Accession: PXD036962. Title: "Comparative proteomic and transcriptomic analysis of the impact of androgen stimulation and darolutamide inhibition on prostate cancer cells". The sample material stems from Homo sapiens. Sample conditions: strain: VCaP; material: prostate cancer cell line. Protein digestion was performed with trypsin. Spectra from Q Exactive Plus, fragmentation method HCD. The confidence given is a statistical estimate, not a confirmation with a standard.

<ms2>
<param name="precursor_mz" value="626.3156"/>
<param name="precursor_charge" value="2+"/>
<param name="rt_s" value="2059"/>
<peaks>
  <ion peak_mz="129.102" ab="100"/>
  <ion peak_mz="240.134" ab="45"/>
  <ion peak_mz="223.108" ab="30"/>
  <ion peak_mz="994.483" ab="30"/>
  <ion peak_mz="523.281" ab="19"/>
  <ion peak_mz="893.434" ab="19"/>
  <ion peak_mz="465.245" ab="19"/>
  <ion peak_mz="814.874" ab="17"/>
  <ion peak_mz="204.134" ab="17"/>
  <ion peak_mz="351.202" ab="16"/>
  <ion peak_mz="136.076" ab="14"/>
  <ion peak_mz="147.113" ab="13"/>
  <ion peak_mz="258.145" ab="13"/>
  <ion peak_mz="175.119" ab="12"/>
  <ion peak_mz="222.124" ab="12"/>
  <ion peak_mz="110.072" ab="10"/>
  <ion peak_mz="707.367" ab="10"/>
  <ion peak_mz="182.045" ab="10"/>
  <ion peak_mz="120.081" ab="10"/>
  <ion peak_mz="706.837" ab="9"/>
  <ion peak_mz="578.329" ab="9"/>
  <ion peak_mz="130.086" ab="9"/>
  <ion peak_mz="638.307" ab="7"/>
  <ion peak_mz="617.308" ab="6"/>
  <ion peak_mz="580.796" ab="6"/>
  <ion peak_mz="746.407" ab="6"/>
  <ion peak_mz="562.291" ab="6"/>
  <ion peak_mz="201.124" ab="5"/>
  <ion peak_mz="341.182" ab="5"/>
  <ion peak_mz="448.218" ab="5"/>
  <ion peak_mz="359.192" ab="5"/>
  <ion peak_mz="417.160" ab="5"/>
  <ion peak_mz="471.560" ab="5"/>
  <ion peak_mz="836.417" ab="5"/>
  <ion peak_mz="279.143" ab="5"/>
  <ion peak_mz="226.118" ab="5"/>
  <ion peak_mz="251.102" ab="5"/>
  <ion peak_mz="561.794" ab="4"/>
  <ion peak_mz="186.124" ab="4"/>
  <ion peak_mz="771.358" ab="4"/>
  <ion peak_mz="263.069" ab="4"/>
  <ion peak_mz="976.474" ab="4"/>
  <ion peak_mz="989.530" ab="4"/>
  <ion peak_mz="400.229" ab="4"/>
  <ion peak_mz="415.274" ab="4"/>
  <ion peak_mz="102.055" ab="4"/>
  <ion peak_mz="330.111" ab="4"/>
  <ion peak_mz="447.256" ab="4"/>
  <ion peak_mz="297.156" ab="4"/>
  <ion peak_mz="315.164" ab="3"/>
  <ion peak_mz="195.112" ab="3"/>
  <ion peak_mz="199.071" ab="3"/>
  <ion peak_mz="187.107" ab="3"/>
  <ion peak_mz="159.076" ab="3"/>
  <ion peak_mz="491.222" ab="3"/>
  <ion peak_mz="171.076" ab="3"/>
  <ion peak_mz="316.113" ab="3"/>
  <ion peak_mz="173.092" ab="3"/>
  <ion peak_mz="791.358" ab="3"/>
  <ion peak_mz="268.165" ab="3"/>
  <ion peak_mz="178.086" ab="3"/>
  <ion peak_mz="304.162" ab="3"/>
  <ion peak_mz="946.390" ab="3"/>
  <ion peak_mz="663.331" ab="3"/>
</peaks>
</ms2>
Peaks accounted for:
- y(1), 147.11
- y(2), 204.13
- y(3), 351.20
- y(4), 465.25
- y(5), 578.33
- y(6), 707.37
- y(7), 836.42
- y(8), 893.43
- y(9), 994.48
- y(10)++, 561.79
- b(2), 258.15
- b(3), 359.19
- y(1)-H2O, 129.10
- y(1)-NH3, 130.09
- y(2)-H2O, 186.12
- y(2)-NH3, 187.11
- y(4)-NH3, 448.22
- y(9)-H2O, 976.47
- b(2)-H2O, 240.13
- b(3)-H2O, 341.18
- a(1), 102.06
- prec-H2O++, 617.31
- int. TG, 159.08
- int. GEE, 316.11
- int. TGEE, 417.16
- F immonium, 120.08
- y(10)++ iso1, 562.29
Interpretation: EKTGEEINFGK
Certainty: near certain, 99%
PTMs: none
Molecular formula: C54H86N14O20
Monoisotopic mass: 1250.6143 Da
Backbone bonds with an ion: 10 of 10
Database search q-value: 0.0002
Protein's organism: Homo sapiens
Observed mass: 1250.617 Da